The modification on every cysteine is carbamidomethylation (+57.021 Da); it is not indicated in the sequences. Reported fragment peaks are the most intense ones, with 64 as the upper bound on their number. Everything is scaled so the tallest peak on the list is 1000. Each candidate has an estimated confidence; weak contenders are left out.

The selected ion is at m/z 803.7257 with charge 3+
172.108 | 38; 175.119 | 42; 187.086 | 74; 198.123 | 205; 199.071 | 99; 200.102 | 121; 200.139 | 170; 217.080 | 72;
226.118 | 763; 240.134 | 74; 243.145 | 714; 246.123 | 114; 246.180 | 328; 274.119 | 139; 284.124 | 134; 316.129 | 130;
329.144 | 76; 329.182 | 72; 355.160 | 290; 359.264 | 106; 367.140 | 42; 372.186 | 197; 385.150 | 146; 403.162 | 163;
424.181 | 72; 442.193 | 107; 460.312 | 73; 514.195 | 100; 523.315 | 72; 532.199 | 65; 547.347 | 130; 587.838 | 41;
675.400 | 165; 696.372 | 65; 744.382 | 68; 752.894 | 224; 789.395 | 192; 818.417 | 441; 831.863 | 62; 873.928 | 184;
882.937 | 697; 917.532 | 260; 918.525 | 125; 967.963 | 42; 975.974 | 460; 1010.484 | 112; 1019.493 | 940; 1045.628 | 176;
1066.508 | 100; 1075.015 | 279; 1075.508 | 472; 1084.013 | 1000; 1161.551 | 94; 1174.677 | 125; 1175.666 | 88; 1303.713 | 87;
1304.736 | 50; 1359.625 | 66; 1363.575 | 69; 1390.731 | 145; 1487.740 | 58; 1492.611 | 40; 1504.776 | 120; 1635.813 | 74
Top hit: [+43.0058]-AKESWEMNSEEKLEQSTIVK, high, 98%
Formula: C102H165N27O38S | Theoretical neutral mass: 2408.1530 Da | Mass error: +1.0 ppm | Backbone bonds with an ion: 16 of 19 | From protein: Peptidyl-prolyl cis-trans isomerase FKBP4 (FKBP4, Q02790) | Location: 255-274 | Taxon: Homo sapiens | Order not shown by the fragments: A1-K2, L13-E14, V19-K20
Matched peaks:
246.180 → y2
359.264 → y3
460.312 → y4
547.347 → y5
675.400 → y6
917.532 → y8
1045.628 → y9
523.315 → y9(2+)
1174.677 → y10
587.838 → y10(2+)
1303.713 → y11
1390.731 → y12
1504.776 → y13
752.894 → y13(2+)
1635.813 → y14
818.417 → y14(2+)
882.937 → y15(2+)
975.974 → y16(2+)
1019.493 → y17(2+)
1084.013 → y18(2+)
243.145 → b2
372.186 → b3
1487.740 → y13-17
744.382 → y13-17(2+)
873.928 → y15-18(2+)
1010.484 → y17-18(2+)
1075.015 → y18-18(2+)
1075.508 → y18-17(2+)
226.118 → b2-17
355.160 → b3-17
442.193 → b4-17
199.071 → ES-18 internal
217.080 → ES internal
246.123 → SW-28 internal
274.119 → SW internal
316.129 → WE internal
385.150 → ESW-18 internal
403.162 → ESW internal
532.199 → ESWE internal

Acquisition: The sample under study is from Homo sapiens. Recorded for this sample: strain: LoVo. Digestion enzyme: trypsin. Fragmentation was carried out by HCD.